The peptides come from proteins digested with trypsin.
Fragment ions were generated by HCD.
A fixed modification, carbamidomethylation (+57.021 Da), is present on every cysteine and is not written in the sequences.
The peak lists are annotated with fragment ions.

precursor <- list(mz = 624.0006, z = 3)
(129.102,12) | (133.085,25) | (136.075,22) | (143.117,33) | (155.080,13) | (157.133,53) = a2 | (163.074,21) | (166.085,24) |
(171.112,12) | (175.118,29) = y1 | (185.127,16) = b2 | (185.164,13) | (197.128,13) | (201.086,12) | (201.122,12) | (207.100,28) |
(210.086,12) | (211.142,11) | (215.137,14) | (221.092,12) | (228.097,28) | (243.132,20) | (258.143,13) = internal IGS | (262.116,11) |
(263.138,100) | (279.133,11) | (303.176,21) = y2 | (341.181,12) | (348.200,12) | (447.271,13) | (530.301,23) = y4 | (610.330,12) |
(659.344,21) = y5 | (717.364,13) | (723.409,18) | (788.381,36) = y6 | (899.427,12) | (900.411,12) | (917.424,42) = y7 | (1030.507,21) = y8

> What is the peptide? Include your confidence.
AIGSAVLEVIEEENLQR
Confidence in the match: very high

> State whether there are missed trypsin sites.
Zero.

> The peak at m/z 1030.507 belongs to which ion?
m/z 1030.507 represents y8, namely the last 8 residues (IEEENLQR), charge 1+.

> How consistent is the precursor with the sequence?
By calculation the m/z is 624.0021, which means an error of -2.3 ppm.